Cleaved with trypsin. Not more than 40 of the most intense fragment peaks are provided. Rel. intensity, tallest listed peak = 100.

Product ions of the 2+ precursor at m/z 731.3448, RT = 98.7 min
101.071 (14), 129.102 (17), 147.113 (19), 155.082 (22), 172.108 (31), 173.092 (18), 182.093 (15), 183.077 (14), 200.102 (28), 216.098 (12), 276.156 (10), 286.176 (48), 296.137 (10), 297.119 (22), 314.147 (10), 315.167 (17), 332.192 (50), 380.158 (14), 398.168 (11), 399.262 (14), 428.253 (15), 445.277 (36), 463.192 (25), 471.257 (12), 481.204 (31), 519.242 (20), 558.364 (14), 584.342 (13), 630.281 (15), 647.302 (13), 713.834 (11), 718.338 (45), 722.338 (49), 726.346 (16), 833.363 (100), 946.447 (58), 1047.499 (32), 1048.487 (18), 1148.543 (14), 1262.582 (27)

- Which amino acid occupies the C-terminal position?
  Lysine, symbol K.

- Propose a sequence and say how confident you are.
  QANTTLN[Deamidated]AQNEEK [99%]

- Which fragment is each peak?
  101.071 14 a1+
129.102 17 y1-H2O+
147.113 19 y1+
155.082 22 ?
172.108 31 a2+
173.092 18 ?
182.093 15 b2-H2O+
183.077 14 b2-NH3+
200.102 28 b2+
216.098 12 int. NT
276.156 10 y2+
286.176 48 ?
296.137 10 b3-H2O+
297.119 22 b3-NH3+
314.147 10 b3+
315.167 17 ?
332.192 50 ?
380.158 14 ?
398.168 11 b4-NH3+
399.262 14 ?
428.253 15 ?
445.277 36 ?
463.192 25 ?
471.257 12 ?
481.204 31 ?
519.242 20 y4+
558.364 14 ?
584.342 13 ?
630.281 15 y5-NH3+
647.302 13 y5+
713.834 11 ?
718.338 45 y6+
722.338 49 precursor-H2O++
726.346 16 b7-H2O+
833.363 100 y7+
946.447 58 y8+
1047.499 32 y9+
1048.487 18 ?
1148.543 14 y10+
1262.582 27 y11+

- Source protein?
  DUF904 domain-containing protein (DD776_02260, A0A3N5C890, Helicobacter pylori), residues 34 to 46; number of other genes with the same peptide: 11.